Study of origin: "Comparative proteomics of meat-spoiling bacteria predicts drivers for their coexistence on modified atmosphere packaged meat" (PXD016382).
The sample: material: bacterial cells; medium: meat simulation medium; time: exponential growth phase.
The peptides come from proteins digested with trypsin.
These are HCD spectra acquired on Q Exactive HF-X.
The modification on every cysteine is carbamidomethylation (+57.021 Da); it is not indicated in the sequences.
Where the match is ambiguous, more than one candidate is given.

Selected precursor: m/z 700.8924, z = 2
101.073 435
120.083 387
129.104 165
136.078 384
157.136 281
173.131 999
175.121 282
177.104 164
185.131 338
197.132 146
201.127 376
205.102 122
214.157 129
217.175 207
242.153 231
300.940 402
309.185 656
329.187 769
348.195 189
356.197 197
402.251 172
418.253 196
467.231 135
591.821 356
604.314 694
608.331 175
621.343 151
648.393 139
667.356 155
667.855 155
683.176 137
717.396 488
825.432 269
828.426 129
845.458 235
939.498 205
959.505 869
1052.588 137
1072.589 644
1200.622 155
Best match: SIQLNQLSDQVR
Certainty: probable
Close rivals: none in contention
Calculated mass: 1399.7419 Da
Precursor error: +20.2 ppm
Share of listed intensity explained: 57%
Bonds covered: 8 of 11
Annotation:
imm. Q	101.073
a2	173.131
y1	175.121
b2	201.127
int IQ-CO	214.157
int IQ	242.153
b3	329.187
int QLN	356.197
y3	402.251
y10-H2O++	591.821
y5	604.314
b6-NH3	667.356
y6	717.396
y7-NH3	828.426
y7	845.458
y8	959.505
y9	1072.589